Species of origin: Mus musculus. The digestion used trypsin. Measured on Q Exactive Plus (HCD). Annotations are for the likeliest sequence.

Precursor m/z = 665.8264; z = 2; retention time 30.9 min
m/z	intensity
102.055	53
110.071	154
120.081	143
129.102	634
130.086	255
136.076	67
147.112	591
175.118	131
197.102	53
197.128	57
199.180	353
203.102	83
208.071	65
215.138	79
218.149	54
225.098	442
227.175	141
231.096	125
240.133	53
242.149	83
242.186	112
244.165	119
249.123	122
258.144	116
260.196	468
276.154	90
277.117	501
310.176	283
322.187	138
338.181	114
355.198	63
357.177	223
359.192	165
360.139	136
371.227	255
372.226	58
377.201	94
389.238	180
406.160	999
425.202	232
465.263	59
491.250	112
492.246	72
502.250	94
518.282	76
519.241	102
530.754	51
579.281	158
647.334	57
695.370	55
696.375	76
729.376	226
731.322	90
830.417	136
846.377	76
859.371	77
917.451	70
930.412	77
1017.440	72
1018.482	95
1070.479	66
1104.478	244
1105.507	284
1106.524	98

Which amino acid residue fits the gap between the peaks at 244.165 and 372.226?
Gap of 128.061 observed, consistent with residue mass 128.059 for glutamine (Q).

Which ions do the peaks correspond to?
147.112 (y1 +K); 244.165 (y2 +P); 372.226 (y3 +Q); 731.322 (y6 +DED); 859.371 (y7 +Q); 930.412 (y8 +A); 1017.440 (y9 +S); 1104.478 (y10 +S); 227.175 (b2 +LL); 129.102 (y1-H2O); 130.086 (y1-NH3); 355.198 (y3-NH3); 199.180 (a2); 359.192 (internal LSSA); 102.055 (immonium E)

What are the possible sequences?
LLSSAQDEDQPK
Estimated probability: 99%
Could also be: none